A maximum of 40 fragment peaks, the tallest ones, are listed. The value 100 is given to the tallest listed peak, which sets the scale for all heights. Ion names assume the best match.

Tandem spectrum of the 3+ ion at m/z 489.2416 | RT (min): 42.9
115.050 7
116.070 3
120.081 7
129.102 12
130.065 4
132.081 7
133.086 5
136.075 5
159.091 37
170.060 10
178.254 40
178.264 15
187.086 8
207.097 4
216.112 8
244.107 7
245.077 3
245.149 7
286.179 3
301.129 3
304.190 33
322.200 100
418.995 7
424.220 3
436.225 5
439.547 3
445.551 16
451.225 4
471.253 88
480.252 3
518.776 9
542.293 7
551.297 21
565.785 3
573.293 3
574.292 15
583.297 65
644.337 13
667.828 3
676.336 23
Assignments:
207.097  y2 +TS
518.776  y9^2+
583.297  y10^2+ +E
676.336  y11^2+ +W
451.225  y11^3+
115.050  b2 +GG
301.129  b3 +W
551.297  y10-CH4SO^2+
574.292  y10-H2O^2+
644.337  y11-CH4SO^2+
667.828  y11-NH3^2+
159.091  immonium W
Match: GGWEM[Oxidation]IRKIGDTS
Certainty: high, 90%
Chemical formula: C62H100N18O21S
Error: -0.1 ppm
Backbone bonds with an ion: 4 of 12
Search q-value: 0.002
Protein: Lamin-B1 (LMNB1, P20700)
Position in protein: 467-479
Precursor neutral mass: 1464.703 Da

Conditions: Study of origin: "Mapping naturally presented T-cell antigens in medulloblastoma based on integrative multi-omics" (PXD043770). Organism: Homo sapiens. Sample details: material: brain tumor tissue; clinical group: medulloblastoma; extract: HLA class II immunoprecipitation (Tü39 and L243). Digestion enzyme: none used. Instrument and fragmentation method: Orbitrap Fusion Lumos, HCD.